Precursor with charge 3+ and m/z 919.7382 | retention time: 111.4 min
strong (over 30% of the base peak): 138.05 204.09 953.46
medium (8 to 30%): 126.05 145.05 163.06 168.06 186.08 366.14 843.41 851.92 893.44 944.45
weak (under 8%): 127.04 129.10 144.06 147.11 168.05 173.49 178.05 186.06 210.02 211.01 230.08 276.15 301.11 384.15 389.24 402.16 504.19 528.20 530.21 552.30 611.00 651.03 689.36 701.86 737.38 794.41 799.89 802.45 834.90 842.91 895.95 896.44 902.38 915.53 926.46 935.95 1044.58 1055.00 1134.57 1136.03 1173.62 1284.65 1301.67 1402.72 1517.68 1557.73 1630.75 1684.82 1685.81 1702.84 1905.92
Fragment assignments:
129.10	y1-H2O
138.05	HexNAc fragment
144.06	HexNAc fragment
147.11	y1
168.06	HexNAc-2H2O
186.08	HexNAc-H2O
204.09	HexNAc
230.08	b2
276.15	y2
301.11	b3
366.14	HexHexNAc
384.15	b4-H2O
389.24	y3
402.16	b4
528.20	Hex2HexNAc
552.30	y4
689.36	y5
701.86	y11 2+
737.38	y12 2+
794.41	y13 2+
802.45	y6
851.92	Y0 2+
915.53	y7
953.46	Y1 2+
1044.58	y8
1055.00	Y2 2+
1136.03	Y3 2+
1173.62	y9
1284.65	y10-NH3
1301.67	y10
1402.72	y11
1702.84	Y0
1905.92	Y1
Hits:
1. DN(HexNAc2Hex4)ATQEEILHYLEK - highly likely
Modifications: an N-glycan of composition HexNAc2Hex4 on N2
Molecular formula: C114H181N21O57
Calculated monoisotopic mass: 2756.1910 Da
Explained intensity: 74%
Protein match: Prosaposin (Psap, Q61207)
Residues: 79-92
Species: Mus musculus
Neutral mass: 2756.193 Da
Residues the ladder does not order: none

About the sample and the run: Biological source: Mus musculus. Digested with trypsin. Mass spectrometer: Orbitrap Fusion Lumos. Fragmentation method: HCD.